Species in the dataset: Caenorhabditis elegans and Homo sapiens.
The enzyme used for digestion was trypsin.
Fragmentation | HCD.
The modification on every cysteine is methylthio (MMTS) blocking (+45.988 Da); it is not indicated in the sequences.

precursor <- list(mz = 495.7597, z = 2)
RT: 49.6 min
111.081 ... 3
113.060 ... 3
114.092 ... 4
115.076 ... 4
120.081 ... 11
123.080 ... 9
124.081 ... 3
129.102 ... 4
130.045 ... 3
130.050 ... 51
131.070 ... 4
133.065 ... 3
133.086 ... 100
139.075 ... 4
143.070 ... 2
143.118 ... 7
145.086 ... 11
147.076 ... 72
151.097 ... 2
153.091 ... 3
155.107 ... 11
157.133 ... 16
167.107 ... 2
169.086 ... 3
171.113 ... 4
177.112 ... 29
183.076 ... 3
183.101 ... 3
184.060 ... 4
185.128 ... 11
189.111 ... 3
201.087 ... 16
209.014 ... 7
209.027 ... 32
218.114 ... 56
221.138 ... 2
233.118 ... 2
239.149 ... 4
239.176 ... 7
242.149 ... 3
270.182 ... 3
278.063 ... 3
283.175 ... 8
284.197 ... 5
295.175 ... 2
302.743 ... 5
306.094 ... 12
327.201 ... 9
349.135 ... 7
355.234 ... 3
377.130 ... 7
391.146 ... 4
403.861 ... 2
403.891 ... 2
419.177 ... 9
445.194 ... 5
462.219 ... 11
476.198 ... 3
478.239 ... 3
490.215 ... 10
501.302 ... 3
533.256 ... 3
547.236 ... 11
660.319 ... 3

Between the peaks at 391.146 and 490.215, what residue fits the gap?
A gap of 99.069 fits valine (V), residue mass 99.068.

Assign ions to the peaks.
147.076 is y1 +Q; 218.114 is y2 +A; 501.302 is y5 +IGI; 185.128 is b2 +LA; 391.146 is b4 +CG; 490.215 is b5 +V; 660.319 is b7 +IG; 130.050 is y1-NH3; 201.087 is y2-NH3; 157.133 is a2; 462.219 is a5; 242.149 is internal GIA; 270.182 is internal GVI; 278.063 is internal ACG; 284.197 is internal IGI; 306.094 is internal CGV; 327.201 is internal GVIG; 355.234 is internal IGIA; 377.130 is internal ACGV; 419.177 is internal CGVI

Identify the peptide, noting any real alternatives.
1) LACGVIGIAQ	near certain, 98%

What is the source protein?
Superoxide dismutase [Cu-Zn] (SOD1, P00441, Homo sapiens), residues 145 to 154.

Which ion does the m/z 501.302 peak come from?
That's y5 at m/z 501.302, in other words the last 5 residues (IGIAQ), charge 1+.

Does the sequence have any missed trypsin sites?
No.